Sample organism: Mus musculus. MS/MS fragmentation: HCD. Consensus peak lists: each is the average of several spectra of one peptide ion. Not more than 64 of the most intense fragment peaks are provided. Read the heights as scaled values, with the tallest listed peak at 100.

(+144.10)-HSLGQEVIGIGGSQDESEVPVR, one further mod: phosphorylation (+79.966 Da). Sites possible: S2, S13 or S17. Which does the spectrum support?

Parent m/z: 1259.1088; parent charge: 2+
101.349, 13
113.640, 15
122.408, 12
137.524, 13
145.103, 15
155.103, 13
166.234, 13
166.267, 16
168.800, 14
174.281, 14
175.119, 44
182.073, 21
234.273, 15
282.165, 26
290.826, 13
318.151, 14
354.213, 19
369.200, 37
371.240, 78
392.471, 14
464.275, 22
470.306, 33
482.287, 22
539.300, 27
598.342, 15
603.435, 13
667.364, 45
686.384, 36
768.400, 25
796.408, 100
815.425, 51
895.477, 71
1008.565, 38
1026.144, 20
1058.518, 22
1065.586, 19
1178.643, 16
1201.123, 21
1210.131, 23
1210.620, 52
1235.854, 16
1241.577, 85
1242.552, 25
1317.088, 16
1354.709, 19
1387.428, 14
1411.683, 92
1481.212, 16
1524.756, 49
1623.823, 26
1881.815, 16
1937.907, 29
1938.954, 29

The modification is assigned to S13: (+144.10)-HSLGQEVIGIGGS(+79.97)QDESEVPVR. The site that agrees with y(6) at 686.384, y(7) at 815.425 and y(9) at 1058.518 is S13 and not S17. The ion evidence from b(5) at 667.364, b(6) at 796.408 and b(7) at 895.477 matches a modified S13 and not a modification on S2.

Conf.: secure
Fragment matches: 175.119 is y(1); 282.165 is b(1); 354.213 is y(3)-NH3; 369.200 is b(2); 371.240 is y(3); 464.275 is b(3)-H2O; 470.306 is y(4); 482.287 is b(3); 539.300 is b(4); 667.364 is b(5); 686.384 is y(6); 796.408 is b(6); 815.425 is y(7); 895.477 is b(7); 1008.565 is b(8); 1058.518 is y(9); 1065.586 is b(9); 1178.643 is b(10); 1210.131 is precursor-H3PO4^2+; 1210.620 is precursor-H3PO4^2+ M+1; 1241.577 is y(12)-H3PO4; 1411.683 is y(14)-H3PO4; 1524.756 is y(15)-H3PO4; 1623.823 is y(16)-H3PO4